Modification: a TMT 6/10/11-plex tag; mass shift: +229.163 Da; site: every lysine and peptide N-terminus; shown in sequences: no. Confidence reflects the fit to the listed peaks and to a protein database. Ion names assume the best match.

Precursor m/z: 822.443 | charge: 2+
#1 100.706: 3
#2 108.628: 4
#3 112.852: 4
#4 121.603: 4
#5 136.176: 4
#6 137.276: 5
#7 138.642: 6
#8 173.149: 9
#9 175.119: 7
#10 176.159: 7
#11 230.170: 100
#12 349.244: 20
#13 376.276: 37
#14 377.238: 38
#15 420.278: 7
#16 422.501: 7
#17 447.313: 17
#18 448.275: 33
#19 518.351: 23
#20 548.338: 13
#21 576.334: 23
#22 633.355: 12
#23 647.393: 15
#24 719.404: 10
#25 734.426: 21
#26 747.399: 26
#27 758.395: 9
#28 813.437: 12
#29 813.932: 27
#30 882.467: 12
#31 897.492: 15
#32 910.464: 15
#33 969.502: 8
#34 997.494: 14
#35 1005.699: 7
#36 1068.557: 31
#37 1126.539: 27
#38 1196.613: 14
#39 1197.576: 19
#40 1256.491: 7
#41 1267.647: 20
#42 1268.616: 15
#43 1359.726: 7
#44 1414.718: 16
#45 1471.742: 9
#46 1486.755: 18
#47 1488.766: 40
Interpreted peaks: {"y1": 376.276, "y2": 447.313, "y3": 518.351, "y4": 647.393, "y5": 734.426, "y6": 897.492, "y8": 1068.557, "y9": 1196.613, "y10": 1267.647, "b1": 377.238, "b2": 448.275, "b3": 576.334, "b4": 633.355, "b5": 747.399, "b6": 910.464, "b7": 997.494, "b8": 1126.539, "b9": 1197.576, "b10": 1268.616, "a1": 349.244, "a2": 420.278, "a3": 548.338, "a5": 719.404, "a6": 882.467, "a7": 969.502, "precursor-H2O²⁺": 813.437, "precursor-NH3²⁺": 813.932, "whole tag": 230.170}
Best hit: FAQGNYSEAAK
Confidence in the match: 0.99
PTMs: only the fixed ones
Molecular formula: C68[13C]8H116N16[15N]2O22
Theoretical neutral mass: 1642.8721 Da
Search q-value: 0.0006
Protein's organism: Canis lupus
Cleavage: one end was not made by the enzyme

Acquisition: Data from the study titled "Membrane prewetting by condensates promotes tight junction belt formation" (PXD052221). Biological source: Canis lupus familiaris. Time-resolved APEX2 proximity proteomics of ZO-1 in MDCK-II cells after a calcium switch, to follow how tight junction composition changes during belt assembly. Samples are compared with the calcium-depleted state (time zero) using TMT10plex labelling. Sample details: strain: MDCK-II. Cleavage enzyme: trypsin. The measurements were made on Orbitrap Fusion Lumos.